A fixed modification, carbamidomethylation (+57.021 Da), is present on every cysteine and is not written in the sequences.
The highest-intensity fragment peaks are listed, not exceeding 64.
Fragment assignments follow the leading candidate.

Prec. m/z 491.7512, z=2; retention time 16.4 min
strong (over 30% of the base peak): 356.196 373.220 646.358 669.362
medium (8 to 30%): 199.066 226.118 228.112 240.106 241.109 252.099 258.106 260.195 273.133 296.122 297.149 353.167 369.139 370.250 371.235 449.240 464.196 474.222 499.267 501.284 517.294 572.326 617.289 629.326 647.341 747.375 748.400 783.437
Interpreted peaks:
296.122: b3-H2O
356.196: y3-NH3
373.220: y3
501.284: y4
572.326: y5
669.362: y6
748.400: y7-H2O
Rank 1: ESPPAQPTR
Confidence in the match: 99%
Could also be: n/a
Mods: none; Chemical formula: C41H67N13O15; Theoretical neutral mass: 981.4880 Da; Error: -0.1 ppm; Matched intensity: 37%; Source protein: Mitochondrial potassium channel ATP-binding subunit (Abcb8, Q9CXJ4); Neutral mass: 981.488 Da; Order taken from the database: E1-P3, P7-R9

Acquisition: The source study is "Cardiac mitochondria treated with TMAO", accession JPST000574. The sample was sourced from Mus musculus. The study asks whether trimethylamine N-oxide (TMAO), elevated when brown adipose tissue fails in heart failure, impairs cardiac mitochondria. Cardiac mitochondrial fractions from wild-type mice infused with TMAO or PBS were separated by SDS-PAGE; each lane was cut into 7 gel sections and each section digested and injected in duplicate. Conditions of this sample: run type: fraction series; material: cardiac mitochondria; extract: SDS-PAGE in-gel tryptic digest. Enzyme: trypsin. Instrument: TripleTOF 5600.